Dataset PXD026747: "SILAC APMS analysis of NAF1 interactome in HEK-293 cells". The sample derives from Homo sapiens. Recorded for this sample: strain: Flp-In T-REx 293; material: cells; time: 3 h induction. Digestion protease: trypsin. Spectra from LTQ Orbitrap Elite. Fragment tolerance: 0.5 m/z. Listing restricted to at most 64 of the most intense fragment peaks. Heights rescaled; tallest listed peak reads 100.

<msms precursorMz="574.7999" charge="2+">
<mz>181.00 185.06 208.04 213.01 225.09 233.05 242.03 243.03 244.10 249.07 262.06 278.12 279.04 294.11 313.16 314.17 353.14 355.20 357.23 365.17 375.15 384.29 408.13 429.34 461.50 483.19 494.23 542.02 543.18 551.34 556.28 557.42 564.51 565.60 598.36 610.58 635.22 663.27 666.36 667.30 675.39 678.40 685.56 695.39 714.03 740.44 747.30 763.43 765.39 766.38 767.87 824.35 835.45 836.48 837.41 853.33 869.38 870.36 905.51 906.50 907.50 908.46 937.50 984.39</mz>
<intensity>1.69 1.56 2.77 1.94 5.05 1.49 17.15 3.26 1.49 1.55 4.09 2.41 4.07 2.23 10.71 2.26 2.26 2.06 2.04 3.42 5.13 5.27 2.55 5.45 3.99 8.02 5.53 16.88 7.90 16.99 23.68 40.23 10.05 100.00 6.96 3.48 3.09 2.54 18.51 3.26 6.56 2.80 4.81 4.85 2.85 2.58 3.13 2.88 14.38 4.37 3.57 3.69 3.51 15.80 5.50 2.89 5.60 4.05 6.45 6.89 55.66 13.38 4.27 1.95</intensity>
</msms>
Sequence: LQAAVDGPMDK(+4)
P(correct): 99%
Modified residues: a SILAC label on K11
Intensity explained: 57%
Cleavages seen: 6 of 10
Protein match: B-cell receptor-associated protein 31 (BCAP31, P51572)
Residues whose order the peaks leave open: L1-Q2, P8-K11
Fragment matches: b2-17 225.09 | b2 242.03 | b3 313.16 | b4 384.29 | b5 483.19 | y4 494.23 | y5 551.34 | p-18(2+) 565.60 | b6 598.36 | y6 666.36 | y6+i 667.30 | y7-18 747.30 | y7 765.39 | y7+i 766.38 | y8 836.48 | y8+i 837.41 | y9 907.50 | y9+i 908.46